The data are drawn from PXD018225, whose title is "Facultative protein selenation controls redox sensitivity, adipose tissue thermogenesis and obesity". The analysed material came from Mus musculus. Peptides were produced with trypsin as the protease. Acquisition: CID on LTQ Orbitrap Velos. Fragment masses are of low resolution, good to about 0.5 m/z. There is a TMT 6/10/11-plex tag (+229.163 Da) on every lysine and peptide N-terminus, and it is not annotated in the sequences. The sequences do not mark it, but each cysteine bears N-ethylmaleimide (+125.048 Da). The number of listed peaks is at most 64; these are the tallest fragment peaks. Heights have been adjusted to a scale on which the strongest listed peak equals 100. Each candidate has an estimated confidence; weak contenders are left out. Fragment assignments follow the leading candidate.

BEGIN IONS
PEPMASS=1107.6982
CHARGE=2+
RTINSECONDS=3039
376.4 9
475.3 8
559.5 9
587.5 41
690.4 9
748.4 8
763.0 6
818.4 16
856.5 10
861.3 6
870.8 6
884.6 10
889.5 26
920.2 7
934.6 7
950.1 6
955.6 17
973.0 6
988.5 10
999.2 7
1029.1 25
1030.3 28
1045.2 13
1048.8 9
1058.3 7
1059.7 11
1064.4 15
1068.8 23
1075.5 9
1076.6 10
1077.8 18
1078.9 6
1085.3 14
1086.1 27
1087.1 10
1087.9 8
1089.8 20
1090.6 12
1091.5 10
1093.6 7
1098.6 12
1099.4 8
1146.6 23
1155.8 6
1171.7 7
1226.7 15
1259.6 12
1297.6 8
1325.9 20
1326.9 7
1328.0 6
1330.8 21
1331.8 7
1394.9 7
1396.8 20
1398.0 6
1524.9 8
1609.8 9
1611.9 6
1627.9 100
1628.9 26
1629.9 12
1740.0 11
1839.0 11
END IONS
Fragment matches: y_1 +K at 376.4; y_2 +V at 475.3; y_4 +SQ at 690.4; y_6 +GA at 818.4; y_7 +A at 889.5; y_8 +V at 988.5; y_9 +A at 1059.7; y_10 +S at 1146.6; y_11 +L at 1259.6; y_12 +A at 1330.8; y_15 +PTV at 1627.9; b_1 +K at 587.5; b_4 +PTV at 884.6; b_5 +A at 955.6; b_6 +L at 1068.8; b_7 +S at 1155.8; b_8 +A at 1226.7; b_9 +V at 1325.9; b_10 +A at 1396.8; b_12 +GA at 1524.9; b_12(2+) at 763.0; b_13 +S at 1611.9; b_14 +Q at 1740.0; b_15 +V at 1839.0; b_15(2+) at 920.2; a_1 at 559.5; a_4 at 856.5; p-H2O(2+) at 1098.6; b_9 M+1 at 1326.9; y_12 M+1 at 1331.8; y_15 M+1 at 1628.9
First choice: KPTVALSAVAGASQVK [confident]
Formula: C91[13C]12H179N22[15N]3O27
Mass error: +4.6 ppm
Matched intensity: 59%
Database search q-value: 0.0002
From protein: GATOR2 complex protein WDR59 (Wdr59, Q8C0M0)
Protein positions: 140-155
Measured neutral mass: 2213.382 Da
Stretches of unproven order: P2-V4, G11-A12